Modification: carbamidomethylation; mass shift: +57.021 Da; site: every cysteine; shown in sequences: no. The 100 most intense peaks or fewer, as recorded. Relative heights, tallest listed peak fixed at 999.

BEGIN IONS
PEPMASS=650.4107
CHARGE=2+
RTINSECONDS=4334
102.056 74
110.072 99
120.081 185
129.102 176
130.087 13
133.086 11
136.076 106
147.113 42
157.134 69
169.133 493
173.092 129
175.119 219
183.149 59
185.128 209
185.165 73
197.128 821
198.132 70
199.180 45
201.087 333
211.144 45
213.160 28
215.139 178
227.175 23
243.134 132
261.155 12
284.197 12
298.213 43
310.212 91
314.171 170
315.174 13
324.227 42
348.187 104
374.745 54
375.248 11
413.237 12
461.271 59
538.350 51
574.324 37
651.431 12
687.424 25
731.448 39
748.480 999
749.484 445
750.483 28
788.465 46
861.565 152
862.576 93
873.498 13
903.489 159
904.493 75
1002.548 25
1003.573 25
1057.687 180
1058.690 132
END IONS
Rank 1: LEPVIPILLHR 99%
Mods: none | Theoretical neutral mass: 1298.8074 Da | Precursor error: -0.5 ppm | Cleavages seen: 5 of 10 | Order taken from the database: L1-E2, P3-V4, P6-I7, L8-H10
Assignments:
mz,ion
175.119,y1+
538.350,y4+
748.480,y6+
374.745,y6++
861.565,y7+
1057.687,y9+
243.134,b2+
215.139,a2+
310.212,int(PVI)
324.227,int(IPI)
102.056,Imm-E
110.072,Imm-H
375.248,y6++ 13C
749.484,y6+ 13C
750.483,y6+ 13C2
862.576,y7+ 13C
1058.690,y9+ 13C
Apparently also in the isolation window: AELLEALVISNK, charge 2, m/z 650.38; its peaks: y1+ 147.113, b2+ 201.087, y2+ 261.155, b3+ 314.171, y3+ 348.187, y4+ 461.271, y8+ 873.498

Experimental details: Sampled organism(s): Arabidopsis thaliana. Experimental condition: strain: Col-0; material: roots; treatment: naphthyl acetic acid; dose: 5 µM; time: 3 days after treatment (17 days growth); medium: 0.3x Murashige and Skoog, 1% sucrose, liquid; extract: anti-GFP co-immunoprecipitation of crosslinked microsomes. Proteins were cut into peptides with trypsin. Note that the instrument was Q Exactive.